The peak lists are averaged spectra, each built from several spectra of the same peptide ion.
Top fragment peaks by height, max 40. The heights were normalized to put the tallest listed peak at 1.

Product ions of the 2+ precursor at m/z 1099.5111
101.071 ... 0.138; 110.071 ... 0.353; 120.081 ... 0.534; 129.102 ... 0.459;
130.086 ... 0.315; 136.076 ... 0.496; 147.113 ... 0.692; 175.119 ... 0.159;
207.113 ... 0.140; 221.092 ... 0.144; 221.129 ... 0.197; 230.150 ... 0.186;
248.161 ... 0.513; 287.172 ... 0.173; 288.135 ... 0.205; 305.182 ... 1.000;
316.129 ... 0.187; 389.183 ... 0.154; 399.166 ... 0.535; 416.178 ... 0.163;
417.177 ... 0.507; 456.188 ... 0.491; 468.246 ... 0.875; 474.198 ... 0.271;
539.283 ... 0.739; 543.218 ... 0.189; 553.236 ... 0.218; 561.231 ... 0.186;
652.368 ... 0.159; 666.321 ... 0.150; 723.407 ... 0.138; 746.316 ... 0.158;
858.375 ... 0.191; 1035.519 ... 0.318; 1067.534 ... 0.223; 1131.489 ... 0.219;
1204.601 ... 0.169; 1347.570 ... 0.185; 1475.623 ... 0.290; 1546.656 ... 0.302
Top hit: Q(pyro)GFTGSQGTFHSEQAIAYGTK (prob. 0.99)
Monoisotopic mass: 2197.0076 Da
Share of listed intensity explained: 89%
Annotated peaks: 147.113 y1, 248.161 y2, 305.182 y3, 468.246 y4, 539.283 y5, 652.368 y6, 723.407 y7, 1067.534 y10, 1204.601 y11, 316.129 b3, 417.177 b4, 474.198 b5, 561.231 b6, 746.316 b8, 1131.489 b11, 1347.570 b13, 1475.623 b14, 1546.656 b15, 129.102 y1-H2O, 130.086 y1-NH3, 230.150 y2-H2O, 287.172 y3-H2O, 399.166 b4-H2O, 456.188 b5-H2O, 543.218 b6-H2O, 288.135 a3, 389.183 a4, 221.092 int(YG), 416.178 int(SEQA), 101.071 Imm-Q, 110.071 Imm-H, 120.081 Imm-F, 136.076 Imm-Y

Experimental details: Biological source: Escherichia coli. The data were collected using HCD fragmentation.